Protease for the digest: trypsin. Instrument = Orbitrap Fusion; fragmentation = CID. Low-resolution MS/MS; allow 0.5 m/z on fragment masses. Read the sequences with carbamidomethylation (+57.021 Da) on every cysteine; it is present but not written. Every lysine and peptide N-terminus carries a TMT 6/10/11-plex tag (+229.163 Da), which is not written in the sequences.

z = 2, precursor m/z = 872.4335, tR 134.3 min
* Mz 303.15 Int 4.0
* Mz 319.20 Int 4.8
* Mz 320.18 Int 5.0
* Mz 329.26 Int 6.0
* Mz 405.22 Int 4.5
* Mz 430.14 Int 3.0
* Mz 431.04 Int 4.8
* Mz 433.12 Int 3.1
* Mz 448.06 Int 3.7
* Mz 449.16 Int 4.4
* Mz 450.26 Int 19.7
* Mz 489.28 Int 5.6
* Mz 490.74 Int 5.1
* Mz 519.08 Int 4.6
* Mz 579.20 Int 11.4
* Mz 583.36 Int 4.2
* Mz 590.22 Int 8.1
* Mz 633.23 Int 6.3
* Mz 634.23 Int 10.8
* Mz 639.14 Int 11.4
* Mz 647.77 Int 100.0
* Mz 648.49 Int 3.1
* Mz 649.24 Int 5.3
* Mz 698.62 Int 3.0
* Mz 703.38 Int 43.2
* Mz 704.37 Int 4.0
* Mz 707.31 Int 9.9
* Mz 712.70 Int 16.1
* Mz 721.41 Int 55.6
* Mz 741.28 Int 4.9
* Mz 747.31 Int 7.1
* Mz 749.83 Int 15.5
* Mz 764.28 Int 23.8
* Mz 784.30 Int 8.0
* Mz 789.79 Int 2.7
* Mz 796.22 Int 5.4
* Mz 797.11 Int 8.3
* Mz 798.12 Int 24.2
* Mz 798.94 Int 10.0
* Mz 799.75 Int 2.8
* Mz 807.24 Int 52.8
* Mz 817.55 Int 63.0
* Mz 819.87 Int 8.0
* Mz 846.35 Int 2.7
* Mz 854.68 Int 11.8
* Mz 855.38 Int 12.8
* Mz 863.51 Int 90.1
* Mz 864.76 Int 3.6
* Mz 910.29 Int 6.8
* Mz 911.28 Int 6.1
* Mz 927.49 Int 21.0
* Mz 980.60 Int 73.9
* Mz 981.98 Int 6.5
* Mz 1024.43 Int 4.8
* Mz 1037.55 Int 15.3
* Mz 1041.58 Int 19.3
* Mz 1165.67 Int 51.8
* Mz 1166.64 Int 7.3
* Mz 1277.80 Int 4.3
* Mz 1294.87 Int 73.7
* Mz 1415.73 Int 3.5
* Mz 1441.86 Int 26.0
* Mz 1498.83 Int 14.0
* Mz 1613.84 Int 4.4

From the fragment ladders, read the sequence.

The precursor ion at m/z 872.4335 carries charge 2+, so its neutral mass is 1742.852 Da.

y fragments, read from the C-terminus, starting with one water and one proton (19.018):
y 303.15: +284.13 = maybe F + H, or H + M(+15.99), or Q + R; order not shown
y 450.26: +147.11 = F
y 579.20: +128.94 = E
y 707.31: +128.11 = Q
y 764.28: +56.97 = G
y 927.49: +163.21 = Y
y 1041.58: +114.09 = N
y 1415.73: +374.15 = residues left unassigned
Mass difference, last y ion to MH+: 328.13 = V with the terminal +229.16

With a proton (1.007) as the starting point, the b ladder from the N-terminus reads:
b1 329.26: +328.25 = V with the terminal +229.16
b2 489.28: +160.02 = C(+57.02)
b3 590.22: +100.94 = T
b4 703.38: +113.16 = L/I
b5 817.55: +114.17 = N
b6 980.60: +163.05 = Y
b7 1037.55: +56.95 = G
b8 1165.67: +128.12 = Q
b9 1294.87: +129.20 = E
b10 1441.86: +146.99 = F
b11 1498.83: +56.97 = G
Interval from the last b ion to the full peptide (MH+ less H2O): 227.02 = maybe A + R, or L/I + N, or Q + V; order not shown

Reading, N- to C-terminus: VCTLNYGQEFG[227.02 Da] (unresolved stretches are given as masses). Any L could be I.

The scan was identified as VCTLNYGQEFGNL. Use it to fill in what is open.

- NL: calculated 227.127, observed 227.02
The peptide's calculated mass is 1742.850 Da.

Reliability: 0.99
Ion assignments: 303.15 [y3+], 329.26 [b1+], 450.26 [y4+], 489.28 [b2+], 579.20 [y5+], 590.22 [b3+], 703.38 [b4+], 704.37 [b4+ iso1], 707.31 [y6+], 747.31 [y7-NH3+], 764.28 [y7+], 817.55 [b5+], 863.51 [precursor-H2O++], 927.49 [y8+], 980.60 [b6+], 1024.43 [y9-NH3+], 1037.55 [b7+], 1041.58 [y9+], 1165.67 [b8+], 1166.64 [b8+ iso1], 1277.80 [b9-NH3+], 1294.87 [b9+], 1415.73 [y12+], 1441.86 [b10+], 1498.83 [b11+]